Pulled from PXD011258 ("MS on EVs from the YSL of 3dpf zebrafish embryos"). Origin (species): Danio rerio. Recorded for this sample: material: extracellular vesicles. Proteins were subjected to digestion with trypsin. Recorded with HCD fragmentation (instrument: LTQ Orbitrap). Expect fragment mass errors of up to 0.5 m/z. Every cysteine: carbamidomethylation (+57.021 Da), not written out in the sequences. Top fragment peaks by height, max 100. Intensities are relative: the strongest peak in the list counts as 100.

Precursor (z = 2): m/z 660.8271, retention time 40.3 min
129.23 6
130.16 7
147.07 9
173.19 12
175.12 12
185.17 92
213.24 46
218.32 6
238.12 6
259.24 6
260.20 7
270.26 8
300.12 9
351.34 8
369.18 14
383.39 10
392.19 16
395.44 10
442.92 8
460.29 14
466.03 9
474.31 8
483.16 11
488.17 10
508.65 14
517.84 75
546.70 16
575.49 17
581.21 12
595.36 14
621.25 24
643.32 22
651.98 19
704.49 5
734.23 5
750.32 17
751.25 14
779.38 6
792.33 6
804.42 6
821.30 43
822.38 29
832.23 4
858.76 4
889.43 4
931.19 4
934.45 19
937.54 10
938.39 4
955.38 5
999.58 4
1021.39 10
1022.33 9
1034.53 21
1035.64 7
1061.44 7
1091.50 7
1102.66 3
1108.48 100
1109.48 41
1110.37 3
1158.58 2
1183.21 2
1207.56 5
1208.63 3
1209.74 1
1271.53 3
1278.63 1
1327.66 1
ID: IVSSIAENDNMK
Est. probability: 99%
Other possibilities: none found
Mods: none | Chemical formula: C54H93N15O21S | Share of listed intensity explained: 56% | Peptide ends: one end was not made by the enzyme | Order taken from the database: N8-D9, N10-M11
Peaks accounted for: 129.23 [y1-18] | 130.16 [y1-17] | 147.07 [y1] | 185.17 [a2] | 213.24 [b2] | 260.20 [y2-18] | 300.12 [b3] | 369.18 [b4-18] | 392.19 [y3] | 595.36 [y11-18(2+)] | 621.25 [y5] | 651.98 [p-18(2+)] | 750.32 [y6] | 804.42 [y7-17] | 821.30 [y7] | 822.38 [y7 13C] | 934.45 [y8] | 1021.39 [y9] | 1091.50 [y10-17] | 1108.48 [y10] | 1109.48 [y10 13C] | 1207.56 [y11] | 1208.63 [y11 13C]